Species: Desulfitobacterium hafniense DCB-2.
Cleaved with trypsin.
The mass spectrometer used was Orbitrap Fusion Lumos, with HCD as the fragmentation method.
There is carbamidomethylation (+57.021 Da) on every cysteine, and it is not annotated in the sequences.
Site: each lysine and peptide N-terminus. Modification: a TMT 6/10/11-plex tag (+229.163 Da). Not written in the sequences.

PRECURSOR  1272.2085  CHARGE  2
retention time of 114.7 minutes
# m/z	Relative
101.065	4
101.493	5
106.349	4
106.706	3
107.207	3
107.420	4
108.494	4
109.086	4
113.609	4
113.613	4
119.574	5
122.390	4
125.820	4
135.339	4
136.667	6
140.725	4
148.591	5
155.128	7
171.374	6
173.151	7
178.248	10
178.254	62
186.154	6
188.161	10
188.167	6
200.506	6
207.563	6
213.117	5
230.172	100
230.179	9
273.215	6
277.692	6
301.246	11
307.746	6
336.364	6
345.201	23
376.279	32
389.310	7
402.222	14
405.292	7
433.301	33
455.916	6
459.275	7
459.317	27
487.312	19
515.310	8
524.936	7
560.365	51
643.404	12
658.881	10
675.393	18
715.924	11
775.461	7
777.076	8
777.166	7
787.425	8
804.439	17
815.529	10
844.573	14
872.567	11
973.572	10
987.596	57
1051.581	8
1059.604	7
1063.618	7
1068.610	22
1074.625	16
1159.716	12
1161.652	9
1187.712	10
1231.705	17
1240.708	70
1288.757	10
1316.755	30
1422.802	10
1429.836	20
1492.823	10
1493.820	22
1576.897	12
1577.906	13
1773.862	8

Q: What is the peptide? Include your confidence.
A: DGIKDSIELFVEDTM[Oxidation]K [high, 99%]

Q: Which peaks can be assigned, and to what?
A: whole tag = 230.172; b5 = 987.596; y3-CH4SO = 560.365; y1 = 376.279; b8 = 1316.755; y2-CH4SO = 459.317; b1 = 345.201; b9 = 1429.836; a3 = 487.312; y4-CH4SO = 675.393; y5-CH4SO = 804.439; b6 = 1074.625; a4 = 844.573; b2 = 402.222; b10 iso1 = 1577.906; b10 = 1576.897; a7 = 1159.716; int(GIKD) = 643.404; b4 = 872.567; b7 = 1187.712; b8++ = 658.881; y11-CH4SO = 1492.823; a8 = 1288.757; b3 = 515.310

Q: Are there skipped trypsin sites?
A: Missed sites: 1, after K4.

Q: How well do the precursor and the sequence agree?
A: Since the calculated m/z is 1272.1977, the error works out to +8.5 ppm.

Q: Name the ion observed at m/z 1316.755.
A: Ion: b8. m/z: 1316.755. Corresponds to the first 8 residues (DGIKDSIE), charge 1+.

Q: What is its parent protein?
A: Urocanate reductase (Dhaf_4309, B8FUP4), residues 100 to 115.